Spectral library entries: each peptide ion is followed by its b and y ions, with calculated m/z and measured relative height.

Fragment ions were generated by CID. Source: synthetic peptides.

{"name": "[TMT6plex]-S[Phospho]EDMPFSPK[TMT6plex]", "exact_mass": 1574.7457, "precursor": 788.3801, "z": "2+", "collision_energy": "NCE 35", "ms2": {"376.276": [530, "y1"],"397.169": [90, "b1"],"402.744": [40, "y5++"],"468.265": [20, "y6++"],"473.328": [710, "y2"],"525.778": [50, "y7++"],"526.211": [130, "b2"],"560.361": [420, "y3"],"590.299": [20, "y8++"],"641.238": [780, "b3"],"707.429": [200, "y4"],"772.279": [620, "b4"],"804.482": [860, "y5"],"869.331": [30, "b5"],"935.522": [1000, "y6"],"1016.400": [140, "b6"],"1050.549": [100, "y7"],"1103.432": [140, "b7"],"1179.592": [80, "y8"],"1200.485": [70, "b8"]}}

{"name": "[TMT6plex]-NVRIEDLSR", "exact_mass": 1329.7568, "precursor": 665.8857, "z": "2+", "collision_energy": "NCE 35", "ms2": {"245.635": [10, "y4++"],"262.151": [10, "y2"],"310.156": [10, "y5++"],"344.213": [10, "b1"],"356.737": [50, "b4++"],"375.235": [700, "y3"],"443.282": [20, "b2"],"478.772": [80, "b6++"],"490.262": [130, "y4"],"494.283": [20, "y8++"],"535.314": [20, "b7++"],"578.830": [60, "b8++"],"599.383": [40, "b3"],"619.305": [30, "y5"],"712.467": [10, "b4"],"732.389": [30, "y6"],"841.509": [120, "b5"],"956.536": [1000, "b6"],"1069.620": [10, "b7"],"1156.652": [70, "b8"]}}

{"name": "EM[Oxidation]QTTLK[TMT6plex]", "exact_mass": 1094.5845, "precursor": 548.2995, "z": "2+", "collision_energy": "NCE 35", "ms2": {"277.085": [30, "b2"],"376.276": [1000, "y1"],"405.144": [20, "b3"],"410.260": [60, "y5++"],"483.778": [10, "y6++"],"489.360": [670, "y2"],"506.192": [40, "b4"],"590.407": [340, "y3"],"607.239": [40, "b5"],"691.455": [140, "y4"],"720.323": [90, "b6"],"819.514": [100, "y5"]}}